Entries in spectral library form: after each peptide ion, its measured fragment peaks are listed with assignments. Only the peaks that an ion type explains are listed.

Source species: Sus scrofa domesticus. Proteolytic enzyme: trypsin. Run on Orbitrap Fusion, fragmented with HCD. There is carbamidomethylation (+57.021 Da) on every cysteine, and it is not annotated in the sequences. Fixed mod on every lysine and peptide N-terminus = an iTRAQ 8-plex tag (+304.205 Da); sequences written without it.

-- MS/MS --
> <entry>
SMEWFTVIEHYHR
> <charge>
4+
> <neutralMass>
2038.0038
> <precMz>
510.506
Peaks
• 110.072/14 = H immonium
• 159.092/100 = W immonium
• 173.129/34 = int. TV-CO
• 175.119/39 = y1
• 201.123/12 = int. TV
• 221.128/12 = int. FT-CO
• 231.113/17 = int. FT-H2O
• 249.124/8 = int. FT
• 267.108/6 = int. EH
• 295.152/6 = y2-NH3
• 301.129/7 = int. HY
• 306.654/13 = y4^2+
• 312.178/18 = y2
• 362.171/7 = y5-H2O^2+
• 380.194/7 = int. IEH
• 427.717/13 = y6^2+
• 475.241/24 = y3
• 477.255/8 = y7^2+
• 495.286/14 = a2
• 505.271/15 = b2-H2O
• 523.281/30 = b2
• 527.774/8 = y8^2+
• 612.301/44 = y4
• 624.327/14 = a3
• 652.323/48 = b3
• 723.334/5 = y5-H2O
• 741.343/44 = y5
• 838.403/7 = b4
• 854.427/47 = y6
• 953.496/16 = y7
• 1054.542/15 = y8
• 1201.603/6 = y9
Confidence in the match: near certain, 99%

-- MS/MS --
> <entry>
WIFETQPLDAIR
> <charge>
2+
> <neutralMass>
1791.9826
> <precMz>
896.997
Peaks
• 175.119/44 = y1
• 230.114/5 = int. TQ
• 277.118/5 = int. FE
• 326.172/16 = int. PLD
• 359.241/100 = y3
• 397.208/16 = int. PLDA
• 463.292/31 = a1
• 474.269/8 = y4
• 491.287/67 = b1
• 510.293/6 = int. PLDAI
• 576.378/8 = a2
• 604.372/24 = b2
• 667.379/13 = y6-NH3
• 684.407/27 = y6
• 751.443/11 = b3
• 812.457/8 = y7
• 880.484/10 = b4
• 913.510/31 = y8
• 1042.555/16 = y9
• 1109.590/8 = b6
• 1189.623/49 = y10
• 1302.707/49 = y11
• 1488.785/67 = b10-NH3
Confidence in the match: near certain, 99%

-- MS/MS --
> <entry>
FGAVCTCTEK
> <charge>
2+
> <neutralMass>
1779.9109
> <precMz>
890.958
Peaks
• 133.043/12 = C(cam) immonium
• 424.281/37 = a1
• 451.315/72 = y1
• 452.273/83 = b1
• 509.298/61 = b2
• 552.340/34 = a3
• 562.338/8 = y2-H2O
• 580.337/100 = b3
• 651.406/14 = a4
• 679.404/67 = b4
• 681.401/19 = y3
• 811.441/15 = a5
• 839.435/28 = b5
• 841.435/19 = y4
• 922.466/9 = b6-H2O
• 940.489/14 = b6
• 942.482/16 = y5
• 1100.504/9 = b7
• 1102.515/23 = y6
• 1201.569/18 = b8
• 1329.631/18 = y9
• 1330.637/21 = y9 isotope
Confidence in the match: near certain, 99%

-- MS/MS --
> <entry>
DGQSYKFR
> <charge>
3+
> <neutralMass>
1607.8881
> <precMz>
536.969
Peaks
• 136.076/63 = Y immonium
• 175.119/70 = y1
• 305.162/19 = y2-NH3
• 305.208/63 = tag ion
• 322.188/18 = y2
• 420.235/100 = b1
• 494.285/18 = y5-NH3^2+
• 595.336/44 = y7^2+
• 605.312/33 = b3
• 644.351/23 = b6^2+
• 692.345/19 = b4
Confidence in the match: near certain, 98%

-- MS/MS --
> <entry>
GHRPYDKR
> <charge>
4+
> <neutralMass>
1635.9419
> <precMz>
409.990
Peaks
• 110.072/67 = H immonium
• 136.076/7 = Y immonium
• 158.093/14 = y1-NH3
• 175.119/56 = y1
• 304.211/100 = y2^2+
• 319.685/16 = b3-NH3^2+
• 328.199/10 = b3^2+
• 362.229/67 = b1
• 376.151/10 = int. PYD
• 471.292/12 = a2
• 491.782/17 = y5^2+
• 499.292/11 = b2
• 515.770/27 = b6^2+
• 607.417/8 = y2
• 638.363/11 = y7^2+
Confidence in the match: very likely, 95%